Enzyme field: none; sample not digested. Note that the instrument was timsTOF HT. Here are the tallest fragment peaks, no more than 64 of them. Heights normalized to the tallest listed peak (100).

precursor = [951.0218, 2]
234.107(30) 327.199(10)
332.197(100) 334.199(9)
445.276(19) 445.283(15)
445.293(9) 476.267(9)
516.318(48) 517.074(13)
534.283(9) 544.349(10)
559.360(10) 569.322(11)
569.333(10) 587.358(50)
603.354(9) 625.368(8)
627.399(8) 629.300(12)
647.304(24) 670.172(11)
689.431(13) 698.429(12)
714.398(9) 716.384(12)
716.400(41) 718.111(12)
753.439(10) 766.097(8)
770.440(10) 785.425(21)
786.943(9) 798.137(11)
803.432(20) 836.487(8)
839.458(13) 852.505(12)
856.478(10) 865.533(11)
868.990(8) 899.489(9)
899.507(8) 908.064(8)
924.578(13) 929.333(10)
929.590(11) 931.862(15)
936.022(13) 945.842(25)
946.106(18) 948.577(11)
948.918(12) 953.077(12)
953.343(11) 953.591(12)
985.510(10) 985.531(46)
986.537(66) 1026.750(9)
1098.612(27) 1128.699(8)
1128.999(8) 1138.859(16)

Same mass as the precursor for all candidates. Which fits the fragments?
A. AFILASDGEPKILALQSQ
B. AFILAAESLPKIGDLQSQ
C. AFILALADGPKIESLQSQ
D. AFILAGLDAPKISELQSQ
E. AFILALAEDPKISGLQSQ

B.

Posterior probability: 99%
Assigned peaks: {"b3": 332.197, "b6": 587.358, "b5": 516.318, "y9": 985.531, "b7": 716.400, "y2": 234.107, "y10": 1098.612, "y6": 647.304, "y15++": 785.425, "b8": 803.432, "b4": 445.283, "y6-H2O": 629.300, "a6": 559.360, "b15++": 770.440, "b17-H2O++": 868.990}